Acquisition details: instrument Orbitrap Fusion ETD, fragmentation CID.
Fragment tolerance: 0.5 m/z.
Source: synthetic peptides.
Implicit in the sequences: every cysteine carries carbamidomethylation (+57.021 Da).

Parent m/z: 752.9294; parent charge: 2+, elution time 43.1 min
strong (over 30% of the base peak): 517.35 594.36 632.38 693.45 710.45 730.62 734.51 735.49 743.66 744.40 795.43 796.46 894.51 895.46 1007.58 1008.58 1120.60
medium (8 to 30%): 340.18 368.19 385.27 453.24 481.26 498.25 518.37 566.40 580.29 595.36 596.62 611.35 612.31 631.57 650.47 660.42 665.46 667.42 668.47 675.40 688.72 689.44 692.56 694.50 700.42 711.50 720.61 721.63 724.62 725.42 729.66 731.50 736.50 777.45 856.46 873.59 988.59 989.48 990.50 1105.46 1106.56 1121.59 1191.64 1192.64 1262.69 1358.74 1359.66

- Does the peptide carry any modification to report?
  None.

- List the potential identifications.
  GANAALLVYDITRK, confident

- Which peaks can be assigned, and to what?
  * 517.35 = y4
* 632.38 = y5
* 795.43 = y6
* 894.51 = y7
* 1007.58 = y8
* 1120.60 = y9
* 1191.64 = y10
* 596.62 = y10^2
* 1262.69 = y11
* 724.62 = y13^2
* 385.27 = b5
* 498.25 = b6
* 611.35 = b7
* 710.45 = b8
* 873.59 = b9
* 988.59 = b10
* 1358.74 = b13
* 777.45 = y6-H2O
* 368.19 = b5-NH3
* 481.26 = b6-NH3
* 594.36 = b7-NH3
* 856.46 = b9-NH3
* 743.66 = p-H2O^2
* 518.37 = y4+i
* 595.36 = b7-NH3+i
* 612.31 = b7+i
* 711.50 = b8+i
* 796.46 = y6+i
* 895.46 = y7+i
* 1008.58 = y8+i
* 1121.59 = y9+i
* 1192.64 = y10+i
* 1359.66 = b13+i

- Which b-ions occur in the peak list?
  b5, b6, b7, b8, b9, b10 and b13.

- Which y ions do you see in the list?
  y4, y5, y6, y7, y8, y9, y10, y11 and y13.